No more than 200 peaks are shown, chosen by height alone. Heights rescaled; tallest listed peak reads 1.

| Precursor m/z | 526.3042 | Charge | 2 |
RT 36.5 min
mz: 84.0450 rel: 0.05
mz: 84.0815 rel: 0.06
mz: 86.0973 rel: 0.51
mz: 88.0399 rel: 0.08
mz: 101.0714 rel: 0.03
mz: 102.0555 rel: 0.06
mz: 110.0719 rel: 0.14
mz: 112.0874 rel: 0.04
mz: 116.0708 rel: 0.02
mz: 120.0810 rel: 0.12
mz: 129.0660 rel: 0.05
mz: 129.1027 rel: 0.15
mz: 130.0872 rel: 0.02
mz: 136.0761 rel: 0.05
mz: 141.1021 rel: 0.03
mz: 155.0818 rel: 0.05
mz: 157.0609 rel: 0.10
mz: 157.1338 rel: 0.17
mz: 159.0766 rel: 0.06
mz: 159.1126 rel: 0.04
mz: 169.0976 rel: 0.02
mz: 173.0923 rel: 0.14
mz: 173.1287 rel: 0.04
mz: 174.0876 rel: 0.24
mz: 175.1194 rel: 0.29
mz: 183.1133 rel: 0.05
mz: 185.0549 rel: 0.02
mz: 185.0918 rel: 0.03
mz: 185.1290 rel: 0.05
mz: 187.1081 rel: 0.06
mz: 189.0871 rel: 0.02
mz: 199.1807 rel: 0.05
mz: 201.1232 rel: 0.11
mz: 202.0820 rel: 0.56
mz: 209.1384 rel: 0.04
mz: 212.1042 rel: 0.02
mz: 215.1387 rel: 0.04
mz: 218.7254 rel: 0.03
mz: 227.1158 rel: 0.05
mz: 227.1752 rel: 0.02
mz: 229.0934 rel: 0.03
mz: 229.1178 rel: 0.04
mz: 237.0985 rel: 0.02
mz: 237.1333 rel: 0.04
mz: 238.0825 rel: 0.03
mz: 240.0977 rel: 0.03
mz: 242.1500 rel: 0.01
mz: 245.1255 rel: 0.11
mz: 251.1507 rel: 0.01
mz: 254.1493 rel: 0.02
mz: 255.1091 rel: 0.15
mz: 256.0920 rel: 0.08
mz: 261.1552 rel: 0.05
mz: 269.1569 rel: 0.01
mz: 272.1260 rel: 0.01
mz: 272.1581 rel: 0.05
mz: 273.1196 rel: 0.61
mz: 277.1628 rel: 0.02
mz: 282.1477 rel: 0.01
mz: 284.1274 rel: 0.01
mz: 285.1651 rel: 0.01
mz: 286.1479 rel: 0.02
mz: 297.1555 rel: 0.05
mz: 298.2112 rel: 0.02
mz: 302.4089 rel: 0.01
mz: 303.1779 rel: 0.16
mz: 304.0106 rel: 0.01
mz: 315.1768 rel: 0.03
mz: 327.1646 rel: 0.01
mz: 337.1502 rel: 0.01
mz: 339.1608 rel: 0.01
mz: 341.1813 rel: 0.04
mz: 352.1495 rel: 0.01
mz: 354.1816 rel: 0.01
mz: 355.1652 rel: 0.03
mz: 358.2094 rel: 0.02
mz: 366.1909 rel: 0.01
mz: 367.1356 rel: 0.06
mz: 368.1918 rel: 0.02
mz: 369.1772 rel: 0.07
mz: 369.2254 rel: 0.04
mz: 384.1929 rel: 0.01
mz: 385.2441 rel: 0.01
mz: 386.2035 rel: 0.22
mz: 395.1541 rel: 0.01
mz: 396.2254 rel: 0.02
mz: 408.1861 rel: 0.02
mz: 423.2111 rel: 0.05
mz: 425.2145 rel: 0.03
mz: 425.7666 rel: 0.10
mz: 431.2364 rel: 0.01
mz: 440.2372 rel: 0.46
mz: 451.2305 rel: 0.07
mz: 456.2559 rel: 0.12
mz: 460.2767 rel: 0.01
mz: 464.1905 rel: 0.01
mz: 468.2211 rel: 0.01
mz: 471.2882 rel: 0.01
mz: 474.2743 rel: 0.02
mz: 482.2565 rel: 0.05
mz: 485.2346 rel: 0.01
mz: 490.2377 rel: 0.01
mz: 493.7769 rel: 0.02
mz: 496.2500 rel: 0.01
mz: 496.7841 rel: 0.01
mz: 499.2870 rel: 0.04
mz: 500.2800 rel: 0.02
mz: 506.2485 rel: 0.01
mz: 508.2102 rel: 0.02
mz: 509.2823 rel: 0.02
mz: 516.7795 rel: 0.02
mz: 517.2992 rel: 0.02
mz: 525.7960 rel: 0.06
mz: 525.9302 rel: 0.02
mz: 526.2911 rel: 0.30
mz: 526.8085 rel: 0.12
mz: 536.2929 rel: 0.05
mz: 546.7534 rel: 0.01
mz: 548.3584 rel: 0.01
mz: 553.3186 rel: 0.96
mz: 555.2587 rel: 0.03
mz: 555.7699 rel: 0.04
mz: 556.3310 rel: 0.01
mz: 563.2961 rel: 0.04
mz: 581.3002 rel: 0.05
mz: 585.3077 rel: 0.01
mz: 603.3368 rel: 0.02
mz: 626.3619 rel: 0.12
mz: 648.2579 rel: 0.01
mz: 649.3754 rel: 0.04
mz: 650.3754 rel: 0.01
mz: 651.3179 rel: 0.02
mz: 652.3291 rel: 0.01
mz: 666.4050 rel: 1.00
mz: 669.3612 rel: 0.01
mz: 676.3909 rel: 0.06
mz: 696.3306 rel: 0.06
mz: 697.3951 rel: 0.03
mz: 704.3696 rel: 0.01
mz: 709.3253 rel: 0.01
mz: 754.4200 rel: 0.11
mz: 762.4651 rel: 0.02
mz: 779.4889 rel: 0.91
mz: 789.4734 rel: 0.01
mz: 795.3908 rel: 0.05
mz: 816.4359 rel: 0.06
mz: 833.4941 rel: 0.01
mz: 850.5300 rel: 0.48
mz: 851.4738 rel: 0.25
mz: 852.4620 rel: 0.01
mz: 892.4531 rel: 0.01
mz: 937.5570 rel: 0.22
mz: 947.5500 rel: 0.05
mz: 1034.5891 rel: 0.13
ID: NSALILHQR
ID confidence: 99%
PTMs: none | Chemical formula: C45H78N16O13 | Precursor error: +0.4 ppm | Cleavages seen: 8 of 8 | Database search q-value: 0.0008
Assignments: 175.1194 = y1; 303.1779 = y2; 440.2372 = y3; 553.3186 = y4; 277.1628 = y4++; 666.4050 = y5; 779.4889 = y6; 850.5300 = y7; 425.7666 = y7++; 937.5570 = y8; 202.0820 = b2; 273.1196 = b3; 386.2035 = b4; 499.2870 = b5; 285.1651 = y2-H2O; 286.1479 = y2-NH3; 423.2111 = y3-NH3; 536.2929 = y4-NH3; 649.3754 = y5-NH3; 762.4651 = y6-NH3; 833.4941 = y7-NH3; 460.2767 = y8-H2O++; 185.0549 = b2-NH3; 255.1091 = b3-H2O; 256.0920 = b3-NH3; 368.1918 = b4-H2O; 369.1772 = b4-NH3; 482.2565 = b5-NH3; 174.0876 = a2; 245.1255 = a3; 358.2094 = a4; 517.2992 = prec-H2O++; 157.1338 = int. AL-CO; 159.0766 = int. SA; 185.1290 = int. AL; 199.1807 = int. LI-CO; 227.1752 = int. LI; 251.1507 = int. LH; 254.1493 = int. SAL-H2O; 272.1581 = int. SAL; 298.2112 = int. ALI; 385.2441 = int. SALI; 84.0450 = imm(Q-NH3); 86.0973 = imm(L/I); 101.0714 = imm(Q); 110.0719 = imm(H); 112.0874 = imm(R-NH3); 650.3754 = y5-NH3 13C

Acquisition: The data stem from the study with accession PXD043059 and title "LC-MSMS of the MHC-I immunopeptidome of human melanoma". The sample is from Homo sapiens. Conditions of this sample: extract: MHC class I immunoprecipitated peptides. There was no protease digestion in this experiment. Mass spectrometer: orbitrap.